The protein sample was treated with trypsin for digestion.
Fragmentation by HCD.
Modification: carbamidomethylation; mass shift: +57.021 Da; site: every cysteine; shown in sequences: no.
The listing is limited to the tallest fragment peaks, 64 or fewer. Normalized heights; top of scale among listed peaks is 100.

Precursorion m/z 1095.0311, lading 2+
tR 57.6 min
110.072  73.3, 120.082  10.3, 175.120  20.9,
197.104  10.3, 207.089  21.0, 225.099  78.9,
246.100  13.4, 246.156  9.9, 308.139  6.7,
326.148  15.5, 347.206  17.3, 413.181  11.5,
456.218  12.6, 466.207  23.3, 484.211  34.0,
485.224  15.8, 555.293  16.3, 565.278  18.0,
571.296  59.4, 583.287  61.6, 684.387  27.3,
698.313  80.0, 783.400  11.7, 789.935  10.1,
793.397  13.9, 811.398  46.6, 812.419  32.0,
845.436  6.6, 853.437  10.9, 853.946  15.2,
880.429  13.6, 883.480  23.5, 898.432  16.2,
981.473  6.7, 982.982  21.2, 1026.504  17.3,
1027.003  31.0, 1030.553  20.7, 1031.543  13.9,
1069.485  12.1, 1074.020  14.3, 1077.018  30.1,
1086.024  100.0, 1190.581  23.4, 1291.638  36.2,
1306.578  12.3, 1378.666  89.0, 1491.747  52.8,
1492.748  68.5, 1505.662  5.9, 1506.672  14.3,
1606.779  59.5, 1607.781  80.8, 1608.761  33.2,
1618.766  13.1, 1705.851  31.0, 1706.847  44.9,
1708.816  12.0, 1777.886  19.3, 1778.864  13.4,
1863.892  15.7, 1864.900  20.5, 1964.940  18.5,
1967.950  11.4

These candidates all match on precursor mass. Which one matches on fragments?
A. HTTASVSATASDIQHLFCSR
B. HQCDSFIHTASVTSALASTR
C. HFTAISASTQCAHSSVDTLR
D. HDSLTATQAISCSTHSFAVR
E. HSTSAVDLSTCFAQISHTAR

Option E. Matches (b and y ions) = 3 for A, 2 for B, 2 for C, 2 for D and 29 for E.

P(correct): 0.99
Peak assignments: immonium H = 110.07 | immonium F = 120.08 | y1 = 175.12 | a2 = 197.10 | b2-H2O = 207.09 | b2 = 225.10 | y2 = 246.16 | b3-H2O = 308.14 | b3 = 326.15 | y3 = 347.21 | b4 = 413.18 | b5-H2O = 466.21 | b5 = 484.21 | a6 = 555.29 | b6-H2O = 565.28 | y5 = 571.30 | b6 = 583.29 | y6 = 684.39 | b7 = 698.31 | a8 = 783.40 | b8-H2O = 793.40 | b8 = 811.40 | y15++ = 853.44 | b9-H2O = 880.43 | y8 = 883.48 | b9 = 898.43 | b10-H2O = 981.47 | y18++ = 982.98 | y19++ = 1026.50 | y19++ isotope = 1027.00 | y9 = 1030.55 | precursor-H2O++ = 1086.02 | y10 = 1190.58 | y11 = 1291.64 | b12 = 1306.58 | y12 = 1378.67 | y13 = 1491.75 | y13 isotope = 1492.75 | b14 = 1505.66 | y14 = 1606.78 | y14 isotope = 1607.78 | b15 = 1618.77 | y15 = 1705.85 | y15 isotope = 1706.85 | y17 = 1863.89 | y17 isotope = 1864.90 | y18 = 1964.94